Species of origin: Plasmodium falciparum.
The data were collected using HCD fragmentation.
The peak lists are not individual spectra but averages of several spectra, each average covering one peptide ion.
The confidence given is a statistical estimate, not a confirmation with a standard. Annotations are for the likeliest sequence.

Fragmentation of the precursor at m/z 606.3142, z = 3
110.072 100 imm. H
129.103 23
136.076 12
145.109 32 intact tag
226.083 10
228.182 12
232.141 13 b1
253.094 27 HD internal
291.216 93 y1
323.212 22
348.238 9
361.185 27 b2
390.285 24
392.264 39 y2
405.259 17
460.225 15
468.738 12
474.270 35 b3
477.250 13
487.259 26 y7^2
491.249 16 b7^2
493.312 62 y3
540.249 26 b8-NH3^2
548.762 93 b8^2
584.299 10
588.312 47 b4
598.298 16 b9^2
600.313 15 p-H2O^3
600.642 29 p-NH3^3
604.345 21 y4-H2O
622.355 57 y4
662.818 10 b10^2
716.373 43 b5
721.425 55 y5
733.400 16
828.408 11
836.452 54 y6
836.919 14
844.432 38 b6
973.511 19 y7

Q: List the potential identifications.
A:
* [+144.1021]-SELNQQHDVETTK[+144.1021], very high

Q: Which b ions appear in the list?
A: b1, b2, b3, b4, b5, b6, b7, b8, b9 and b10.

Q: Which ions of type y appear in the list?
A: y1, y2, y3, y4, y5, y6 and y7.

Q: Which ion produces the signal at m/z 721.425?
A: The signal at m/z 721.425 is annotated y5: the last 5 residues (VETTK), charge 1+.